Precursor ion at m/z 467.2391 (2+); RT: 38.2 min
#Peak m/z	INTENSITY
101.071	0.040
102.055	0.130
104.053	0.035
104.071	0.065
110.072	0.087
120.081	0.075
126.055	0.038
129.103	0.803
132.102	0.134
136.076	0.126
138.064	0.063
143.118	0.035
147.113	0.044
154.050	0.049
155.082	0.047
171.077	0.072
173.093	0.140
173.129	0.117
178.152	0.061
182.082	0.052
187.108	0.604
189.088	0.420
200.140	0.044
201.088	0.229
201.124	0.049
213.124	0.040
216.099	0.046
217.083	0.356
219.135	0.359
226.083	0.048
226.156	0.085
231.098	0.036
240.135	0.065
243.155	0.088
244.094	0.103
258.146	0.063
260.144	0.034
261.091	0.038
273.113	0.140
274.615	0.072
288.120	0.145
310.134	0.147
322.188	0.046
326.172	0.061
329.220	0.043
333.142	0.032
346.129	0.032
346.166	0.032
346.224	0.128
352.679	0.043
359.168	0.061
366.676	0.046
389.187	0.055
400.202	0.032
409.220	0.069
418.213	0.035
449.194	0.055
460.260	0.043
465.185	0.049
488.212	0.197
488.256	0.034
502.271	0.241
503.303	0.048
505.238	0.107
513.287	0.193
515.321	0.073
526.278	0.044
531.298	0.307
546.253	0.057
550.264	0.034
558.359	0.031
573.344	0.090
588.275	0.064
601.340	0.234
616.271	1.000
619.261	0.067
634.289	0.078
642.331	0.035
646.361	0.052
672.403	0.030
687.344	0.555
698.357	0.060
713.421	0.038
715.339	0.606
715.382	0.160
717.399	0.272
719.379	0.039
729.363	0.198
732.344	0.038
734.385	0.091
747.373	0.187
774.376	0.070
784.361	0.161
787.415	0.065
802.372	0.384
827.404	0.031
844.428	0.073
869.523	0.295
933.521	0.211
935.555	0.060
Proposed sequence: SEAMKSLPA
Chance of being right: 0.99
Elemental formula: C39H68N10O14S
Theoretical neutral mass: 932.4637 Da
Precursor mass error: -0.1 ppm
Explained intensity: 22%
Backbone bonds with an ion: 6 of 8
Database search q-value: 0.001
Organism: Homo sapiens
Observed mass: 932.464 Da
Matched peaks: imm(E) = 102.06; imm(M) = 104.05; y2 = 187.11; a2 = 189.09; b2 = 217.08; b3 = 288.12; KSL internal = 329.22; AMKS internal = 418.21; MKSL internal = 460.26; y5 = 515.32; b6 = 634.29; y6 = 646.36; y7 = 717.40; a7 = 719.38; b7-H2O = 729.36; b7 = 747.37; b8-NH3 = 827.40; b8 = 844.43

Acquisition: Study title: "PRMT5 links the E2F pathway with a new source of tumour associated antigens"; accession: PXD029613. The sample material stems from Homo sapiens. The sample: strain: HCT116; material: colon cancer cells. Data were acquired on peptides that had not been treated with a protease. MS used: Orbitrap Fusion Lumos.